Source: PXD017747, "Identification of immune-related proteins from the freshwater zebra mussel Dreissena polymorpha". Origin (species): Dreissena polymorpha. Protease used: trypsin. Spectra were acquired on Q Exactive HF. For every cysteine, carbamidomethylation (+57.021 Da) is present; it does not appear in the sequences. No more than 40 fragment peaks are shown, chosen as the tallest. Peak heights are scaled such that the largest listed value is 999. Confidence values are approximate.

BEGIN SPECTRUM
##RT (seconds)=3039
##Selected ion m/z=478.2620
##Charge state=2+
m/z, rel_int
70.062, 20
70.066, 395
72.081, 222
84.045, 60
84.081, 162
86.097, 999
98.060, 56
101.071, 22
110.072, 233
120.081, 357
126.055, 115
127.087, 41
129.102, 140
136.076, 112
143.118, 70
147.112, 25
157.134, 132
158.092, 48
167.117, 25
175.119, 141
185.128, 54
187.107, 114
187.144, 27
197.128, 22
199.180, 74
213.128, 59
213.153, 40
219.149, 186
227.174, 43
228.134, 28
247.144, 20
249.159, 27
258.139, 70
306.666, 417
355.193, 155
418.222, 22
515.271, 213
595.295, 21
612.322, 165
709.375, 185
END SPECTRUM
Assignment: FVPPPGWR, confident, 98%
Share of listed intensity explained: 50% | Bond coverage: 5 of 7 | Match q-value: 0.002 | From protein: C2 domain-containing protein (DPMN_167855, A0A9D4EZK8) | Residues: 105-112 | Organism: Dreissena polymorpha | Neutral mass: 954.509 Da | Order not shown by the fragments: F1-V2, G6-W7
Fragment ions:
y(5)++: 306.67
P immonium: 70.07
F immonium: 120.08
V immonium: 72.08
y(4)+: 515.27
a(2)+: 219.15
y(6)+: 709.38
y(5)+: 612.32
y(6)++: 355.19
y(1)+: 175.12
y(4)++: 258.14
y(1)-NH3+: 158.09
internal-VP: 197.13
y(3)+: 418.22
y(5)-NH3+: 595.30
b(2)+: 247.14